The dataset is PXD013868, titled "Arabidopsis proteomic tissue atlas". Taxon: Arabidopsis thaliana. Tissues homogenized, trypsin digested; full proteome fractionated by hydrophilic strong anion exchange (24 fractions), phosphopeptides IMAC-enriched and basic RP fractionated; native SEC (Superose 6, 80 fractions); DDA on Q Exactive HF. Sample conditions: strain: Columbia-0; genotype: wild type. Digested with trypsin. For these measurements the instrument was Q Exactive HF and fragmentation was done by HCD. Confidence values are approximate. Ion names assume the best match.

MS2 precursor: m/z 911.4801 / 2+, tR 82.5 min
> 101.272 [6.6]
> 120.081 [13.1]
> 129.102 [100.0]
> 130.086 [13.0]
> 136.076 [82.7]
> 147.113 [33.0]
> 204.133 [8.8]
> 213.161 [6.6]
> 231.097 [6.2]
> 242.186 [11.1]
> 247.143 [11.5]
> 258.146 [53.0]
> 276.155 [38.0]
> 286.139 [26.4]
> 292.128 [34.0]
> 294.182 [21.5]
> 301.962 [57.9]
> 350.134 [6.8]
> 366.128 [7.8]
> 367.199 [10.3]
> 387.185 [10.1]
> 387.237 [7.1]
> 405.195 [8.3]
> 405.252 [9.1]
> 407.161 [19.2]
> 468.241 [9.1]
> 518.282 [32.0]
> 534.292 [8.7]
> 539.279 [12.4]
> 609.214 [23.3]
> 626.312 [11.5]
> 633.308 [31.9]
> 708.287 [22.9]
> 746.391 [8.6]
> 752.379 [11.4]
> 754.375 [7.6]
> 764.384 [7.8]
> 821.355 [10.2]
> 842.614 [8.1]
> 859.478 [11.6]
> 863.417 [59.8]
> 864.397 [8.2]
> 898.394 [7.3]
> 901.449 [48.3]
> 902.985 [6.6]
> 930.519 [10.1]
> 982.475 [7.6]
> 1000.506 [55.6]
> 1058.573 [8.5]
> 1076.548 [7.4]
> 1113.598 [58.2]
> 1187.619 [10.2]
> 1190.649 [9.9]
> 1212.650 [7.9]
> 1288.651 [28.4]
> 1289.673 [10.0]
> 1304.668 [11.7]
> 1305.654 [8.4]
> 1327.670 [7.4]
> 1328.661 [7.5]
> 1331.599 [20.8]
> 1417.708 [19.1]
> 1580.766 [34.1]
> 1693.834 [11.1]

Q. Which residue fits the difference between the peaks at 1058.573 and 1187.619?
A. Here the gap is 129.046, a match for glutamate (E) with its residue mass of 129.043.

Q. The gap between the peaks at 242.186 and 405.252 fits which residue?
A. The gap is 163.066, which matches tyrosine (Y), residue mass 163.063.

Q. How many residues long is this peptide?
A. It has 15 residues.

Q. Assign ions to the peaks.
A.
y1-18: 129.102
Y immonium: 136.076
y2-18: 258.146
y2: 276.155
y13: 1580.766
y1: 147.113
y4: 518.282
y5: 633.308
y11: 1288.651
y12: 1417.708
y1-17: 130.086
b11: 1304.668
y7: 859.478
y14: 1693.834
b2: 242.186
y10: 1187.619
y3-18: 387.185
y8: 930.519
b3: 405.252
b4: 534.292
y6: 746.391
y9: 1058.573
y3: 405.195
b6: 764.384
b3-18: 387.237

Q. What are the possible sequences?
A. KLYETEQALLDLEEK
Match confidence: almost certain

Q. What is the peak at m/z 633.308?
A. The peak at m/z 633.308 belongs to y5, i.e. the last 5 residues (DLEEK), charge 1+.

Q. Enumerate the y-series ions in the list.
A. y1, y2, y3, y4, y5, y6, y7, y8, y9, y10, y11, y12, y13 and y14.

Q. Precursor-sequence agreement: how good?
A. The expected m/z is 911.4777, making the error +2.7 ppm.